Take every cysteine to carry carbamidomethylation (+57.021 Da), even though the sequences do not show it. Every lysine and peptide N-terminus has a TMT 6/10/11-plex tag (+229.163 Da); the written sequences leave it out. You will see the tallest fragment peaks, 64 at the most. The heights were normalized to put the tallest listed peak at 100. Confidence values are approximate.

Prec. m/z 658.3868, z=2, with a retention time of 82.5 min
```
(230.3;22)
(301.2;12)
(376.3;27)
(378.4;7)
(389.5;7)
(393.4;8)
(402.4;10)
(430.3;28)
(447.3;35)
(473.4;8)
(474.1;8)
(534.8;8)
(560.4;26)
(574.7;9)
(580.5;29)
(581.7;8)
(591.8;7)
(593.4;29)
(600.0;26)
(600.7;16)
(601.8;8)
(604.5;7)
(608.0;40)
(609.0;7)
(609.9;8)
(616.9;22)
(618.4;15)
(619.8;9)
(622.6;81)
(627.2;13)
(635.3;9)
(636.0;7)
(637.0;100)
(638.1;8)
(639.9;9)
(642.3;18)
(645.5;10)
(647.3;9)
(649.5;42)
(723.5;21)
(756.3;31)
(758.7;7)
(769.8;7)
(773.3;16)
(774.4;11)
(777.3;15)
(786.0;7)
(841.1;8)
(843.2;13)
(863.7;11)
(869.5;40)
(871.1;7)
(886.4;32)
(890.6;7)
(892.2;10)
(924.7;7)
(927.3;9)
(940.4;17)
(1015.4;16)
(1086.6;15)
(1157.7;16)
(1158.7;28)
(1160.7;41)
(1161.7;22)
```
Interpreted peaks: b1 = 301.2; y1 = 376.3; a2 = 402.4; b2 = 430.3; y2 = 447.3; y3 = 560.4; b3 = 593.4; prec-H2O++ = 649.5; y4 = 723.5; b4 = 756.3; b5 = 869.5; y5 = 886.4; b6 = 940.4; y6 = 1015.4
Ranking:
- AEYYIAK [99%]
Share of listed intensity explained: 31% | Bonds covered: 6 of 6 | From protein: Formimidoyltransferase-cyclodeaminase (PAPYR_10839, A0ABQ8U6W1) | Position in protein: 282-288 | Specificity: one end was not made by the enzyme | Order taken from the database: none

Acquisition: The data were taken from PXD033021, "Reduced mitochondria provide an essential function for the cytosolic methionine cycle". The biological source of the sample is Paratrimastix pyriformis. Sample details: material: cells; tmt channels: differential centrifugation subcellular fractions (LOPIT). Digestion: trypsin. Instrument: Orbitrap Fusion; fragmentation: CID. Low-resolution MS/MS; allow 0.5 m/z on fragment masses.